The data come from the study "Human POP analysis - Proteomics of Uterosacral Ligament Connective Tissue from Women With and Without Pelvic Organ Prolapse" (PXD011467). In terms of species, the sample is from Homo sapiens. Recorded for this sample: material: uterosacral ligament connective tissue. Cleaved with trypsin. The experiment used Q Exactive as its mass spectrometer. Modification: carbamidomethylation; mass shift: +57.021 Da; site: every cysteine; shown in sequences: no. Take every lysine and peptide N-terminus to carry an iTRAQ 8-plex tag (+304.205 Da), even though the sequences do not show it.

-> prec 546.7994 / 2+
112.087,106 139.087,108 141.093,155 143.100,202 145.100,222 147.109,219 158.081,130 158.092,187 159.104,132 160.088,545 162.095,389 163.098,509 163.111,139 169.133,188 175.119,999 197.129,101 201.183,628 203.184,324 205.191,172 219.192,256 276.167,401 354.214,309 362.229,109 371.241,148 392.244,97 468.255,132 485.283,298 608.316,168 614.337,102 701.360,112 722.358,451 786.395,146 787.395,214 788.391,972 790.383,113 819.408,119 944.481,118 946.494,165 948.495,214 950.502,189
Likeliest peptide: SSENPVR, probability 99%
Elemental formula: C38[13C]7H77N14[15N]O16; Theoretical neutral mass: 1091.5878 Da; Precursor mass error: -3.2 ppm; Explained intensity: 31%; Bonds covered: 6 of 6; Order taken from the database: none
Fragment assignments: y1 175.12, y3 371.24, y4 485.28, y5 614.34, y6 701.36, b1 392.24, b3 608.32, b4 722.36, b5 819.41, y1-NH3 158.09, y3-NH3 354.21, y4-NH3 468.26, R-NH3 immonium 112.09